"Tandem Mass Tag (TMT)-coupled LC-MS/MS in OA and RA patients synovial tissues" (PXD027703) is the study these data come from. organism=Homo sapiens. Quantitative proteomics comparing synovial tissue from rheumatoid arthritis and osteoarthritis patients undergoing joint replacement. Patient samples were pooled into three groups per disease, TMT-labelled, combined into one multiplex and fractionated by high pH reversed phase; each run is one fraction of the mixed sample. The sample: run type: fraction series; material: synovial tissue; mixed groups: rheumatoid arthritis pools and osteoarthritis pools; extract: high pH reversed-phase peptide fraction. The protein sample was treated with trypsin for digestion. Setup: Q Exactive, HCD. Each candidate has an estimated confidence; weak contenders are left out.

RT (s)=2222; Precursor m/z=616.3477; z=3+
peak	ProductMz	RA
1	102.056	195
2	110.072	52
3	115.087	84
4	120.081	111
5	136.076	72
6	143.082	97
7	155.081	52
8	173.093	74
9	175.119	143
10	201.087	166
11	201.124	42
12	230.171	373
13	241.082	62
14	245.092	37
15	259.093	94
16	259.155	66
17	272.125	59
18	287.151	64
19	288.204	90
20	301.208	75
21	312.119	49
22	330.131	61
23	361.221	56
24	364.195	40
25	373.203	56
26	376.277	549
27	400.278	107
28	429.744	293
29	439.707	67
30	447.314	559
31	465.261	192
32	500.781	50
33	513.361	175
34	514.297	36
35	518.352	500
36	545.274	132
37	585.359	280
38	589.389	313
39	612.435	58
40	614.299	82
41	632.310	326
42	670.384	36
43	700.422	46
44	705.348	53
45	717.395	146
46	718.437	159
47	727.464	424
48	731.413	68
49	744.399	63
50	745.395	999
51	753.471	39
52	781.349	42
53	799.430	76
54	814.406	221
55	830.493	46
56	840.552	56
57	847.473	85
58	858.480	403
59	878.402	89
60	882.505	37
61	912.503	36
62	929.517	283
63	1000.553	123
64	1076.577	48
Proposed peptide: (tmt)-AEDSLLAAEEAAAK(tmt)
Posterior probability: 99%
Calculated mass: 1846.0090 Da; Mass error: +6.7 ppm; Intensity explained: 64%; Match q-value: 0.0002; Taxon: Homo sapiens; Measured neutral mass: 1846.021 Da
Fragment ions:
- 102.06: imm(E)
- 115.09: int AA-28
- 143.08: int AA
- 173.09: int AE-28
- 201.09: int AE
- 201.12: int SL
- 230.17: intact tag
- 241.08: int EE-18
- 259.09: int EE
- 272.13: int AAE
- 301.21: b1
- 312.12: int AEE-18
- 330.13: int AEE
- 376.28: y1
- 447.31: y2
- 518.35: y3
- 545.27: b3
- 589.39: y4
- 614.30: b4-18
- 632.31: b4
- 700.42: y5-18
- 717.40: a5
- 718.44: y5
- 745.40: b5
- 847.47: y6
- 858.48: b6
- 929.52: b7
- 1000.55: b8
Looks chimeric with: (tmt)-AVLVDLEPGTM(ox)DSVR (3+, m/z 616.33): y1 175.12, y3 361.22, b2 400.28, b3 513.36, b4 612.44, y7 781.35, y8 878.40